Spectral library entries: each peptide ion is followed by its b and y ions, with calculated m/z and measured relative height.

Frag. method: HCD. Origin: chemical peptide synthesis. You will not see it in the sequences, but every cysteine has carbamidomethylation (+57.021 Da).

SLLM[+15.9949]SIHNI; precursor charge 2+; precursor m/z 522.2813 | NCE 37
132.102 34 y1
201.123 94 b2
246.145 16 y2
314.207 14 b3
383.204 100 y3
583.320 29 y5
730.355 46 y6
843.439 21 y7

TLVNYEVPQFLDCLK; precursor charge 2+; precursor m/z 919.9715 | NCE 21
147.113 3 y1
215.139 15 b2
260.197 2 y2
314.207 10 b3
420.228 5 y3
428.250 8 b4
535.254 10 y4
591.314 12 b5
648.339 4 y5
706.350 2 y11++
720.356 17 b6
763.371 2 y12++
795.407 4 y6
812.906 7 y13++
819.425 28 b7
916.477 1 b8
1020.518 100 y8
1044.536 2 b9
1119.587 18 y9
1191.604 2 b10
1248.629 21 y10
1304.688 2 b11
1411.693 8 y11
1525.736 12 y12
1579.746 1 b13
1624.804 2 y13

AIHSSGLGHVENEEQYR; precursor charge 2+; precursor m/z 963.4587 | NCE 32
175.119 18 y1
322.187 79 b3
338.182 8 y2
409.219 28 b4
466.241 19 y3
496.251 8 b5
553.273 20 b6
595.283 16 y4
602.273 3 y9++
630.784 4 y10++
666.357 20 b7
715.837 3 y12++
723.378 13 b8
724.326 8 y5
759.353 11 y13++
794.871 5 b15++
802.869 23 y14++
838.369 25 y6
860.437 16 b9
871.398 100 y15++
927.940 7 y16++
959.506 11 b10
967.412 39 y7
1066.480 35 y8
1088.548 6 b11
1202.591 3 b12
1203.539 26 y9
1260.560 62 y10
1331.634 4 b13
1373.644 14 y11
1430.666 28 y12
1460.676 3 b14
1517.698 34 y13
1588.735 5 b15
1604.730 42 y14
1741.789 4 y15

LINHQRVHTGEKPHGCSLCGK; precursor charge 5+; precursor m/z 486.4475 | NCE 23
147.113 18 y1
204.134 14 y2
227.175 64 b2
364.165 63 y3
381.851 8 y10+++
386.216 14 b10+++
391.170 13 y7++
429.230 9 b11+++
477.249 36 y4
477.555 90 y13+++
499.786 59 b8++
508.226 22 y9++
549.966 75 b14+++
550.310 53 b9++
564.281 58 y5
572.273 17 y10++
622.316 19 b16+++
636.795 12 y11++
650.984 24 y17+++
651.327 100 b17+++
665.306 43 y12++
689.022 30 b18+++
696.671 11 y18+++
715.829 20 y13++
781.333 25 y7

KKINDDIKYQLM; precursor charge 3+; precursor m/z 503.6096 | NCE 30
129.102 28 b2++
150.058 100 y1
257.197 5 b2
263.142 21 y2
300.179 4 b5++
357.693 11 b6++
370.281 5 b3
391.201 1 y3
398.225 1 y6++
414.235 6 b7++
478.282 4 b8++
484.324 3 b4
554.264 2 y4
559.814 9 b9++
599.351 5 b5
623.843 50 b10++
680.385 38 b11++
682.359 11 y5
690.863 1 y11++
714.378 12 b6
795.443 3 y6
827.462 12 b7
910.470 1 y7
955.557 4 b8

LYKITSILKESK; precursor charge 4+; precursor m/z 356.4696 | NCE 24
147.113 5 y1
234.145 11 y2
302.687 7 y5++
359.229 5 y6++
363.187 8 y3
382.908 5 y10+++
397.245 2 b10+++
402.745 11 y7++
405.250 4 b3
437.262 100 y11+++
453.269 17 y8++
491.282 14 y4
509.811 40 y9++
573.858 16 y10++
604.366 14 y5
706.413 7 b6
717.451 3 y6
804.483 9 y7
819.497 2 b7
905.530 7 y8